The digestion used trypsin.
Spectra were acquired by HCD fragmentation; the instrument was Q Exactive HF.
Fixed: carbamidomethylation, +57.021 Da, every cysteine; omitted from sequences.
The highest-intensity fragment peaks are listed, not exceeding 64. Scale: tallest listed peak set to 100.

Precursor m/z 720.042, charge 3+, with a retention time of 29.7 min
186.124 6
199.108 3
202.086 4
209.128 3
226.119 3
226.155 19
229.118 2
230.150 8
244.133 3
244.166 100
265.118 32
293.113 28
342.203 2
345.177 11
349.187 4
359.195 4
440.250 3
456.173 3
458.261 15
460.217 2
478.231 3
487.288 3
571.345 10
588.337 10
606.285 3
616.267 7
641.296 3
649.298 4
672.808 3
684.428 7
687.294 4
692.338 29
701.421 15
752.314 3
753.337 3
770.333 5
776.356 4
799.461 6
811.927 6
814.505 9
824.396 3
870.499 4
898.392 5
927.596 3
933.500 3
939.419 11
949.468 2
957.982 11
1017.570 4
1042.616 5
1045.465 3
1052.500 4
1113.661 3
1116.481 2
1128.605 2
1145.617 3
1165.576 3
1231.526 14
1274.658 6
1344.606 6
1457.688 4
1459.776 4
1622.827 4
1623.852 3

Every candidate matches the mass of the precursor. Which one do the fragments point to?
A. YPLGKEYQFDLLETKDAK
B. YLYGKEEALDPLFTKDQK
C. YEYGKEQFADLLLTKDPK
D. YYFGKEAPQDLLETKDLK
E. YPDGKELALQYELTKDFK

C, sequence YEYGKEQFADLLLTKDPK.

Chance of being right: 0.99
Peak labels: 186.124: internal GK, 226.155: y2-H2O+, 229.118: internal DL, 230.150: internal TK, 244.166: y2+, 265.118: a2+, 293.113: b2+, 342.203: y6-H2O++, 345.177: internal TKD, 349.187: internal YGK, 359.195: y3+, 456.173: b3+, 458.261: internal LTKD, 478.231: internal EYGK, 487.288: y4+, 588.337: y5+, 616.267: b10++, 641.296: b5+, 672.808: b11++, 701.421: y6+, 752.314: b6-H2O+, 770.333: b6+, 814.505: y7+, 898.392: b7+, 927.596: y8+, 933.500: y16++, 949.468: b16-NH3++, 957.982: b16++, 1042.616: y9+, 1045.465: b8+, 1113.661: y10+, 1116.481: b9+, 1231.526: b10+, 1344.606: b11+, 1457.688: b12+